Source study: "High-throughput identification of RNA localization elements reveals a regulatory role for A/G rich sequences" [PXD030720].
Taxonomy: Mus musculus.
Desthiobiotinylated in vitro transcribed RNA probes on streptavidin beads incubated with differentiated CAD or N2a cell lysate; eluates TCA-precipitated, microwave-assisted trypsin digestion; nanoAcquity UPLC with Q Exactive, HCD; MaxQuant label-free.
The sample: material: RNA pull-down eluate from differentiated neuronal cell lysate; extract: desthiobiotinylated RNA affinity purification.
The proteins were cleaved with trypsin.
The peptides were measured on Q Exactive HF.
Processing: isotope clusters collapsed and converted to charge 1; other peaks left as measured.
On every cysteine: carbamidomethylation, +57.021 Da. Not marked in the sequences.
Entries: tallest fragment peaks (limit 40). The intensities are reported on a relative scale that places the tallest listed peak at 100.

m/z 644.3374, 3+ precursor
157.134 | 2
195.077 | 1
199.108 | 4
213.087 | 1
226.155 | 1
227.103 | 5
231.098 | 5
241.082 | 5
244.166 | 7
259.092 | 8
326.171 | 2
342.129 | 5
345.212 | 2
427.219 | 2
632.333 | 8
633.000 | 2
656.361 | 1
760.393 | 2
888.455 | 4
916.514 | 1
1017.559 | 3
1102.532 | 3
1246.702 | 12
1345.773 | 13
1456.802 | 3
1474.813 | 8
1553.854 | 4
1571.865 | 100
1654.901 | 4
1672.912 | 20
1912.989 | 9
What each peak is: y2 +PK = 244.17 | y3 +T = 345.21 | y8 = 916.51 | y9 +T = 1017.56 | y11 +TK = 1246.70 | y12 +V = 1345.77 | y13 +E = 1474.81 | y14 +P = 1571.87 | y15 +T = 1672.91 | b2 +EE = 259.09 | b10 = 1102.53 | y2-H2O = 226.16 | y13-H2O = 1456.80 | y14-H2O = 1553.85 | y15-H2O = 1654.90 | b2-H2O = 241.08 | b3-H2O = 342.13 | a2 = 231.10 | TP internal = 199.11 | PE internal = 227.10 | PEV internal = 326.17 | TPEV internal = 427.22 | PEVTKT internal = 656.36
Putative peptide: EETPEVTKTSQVEKTPK (0.99)
Matched intensity: 88%
Bond coverage: 10 of 16
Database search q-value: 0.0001
Precursor neutral mass: 1929.990 Da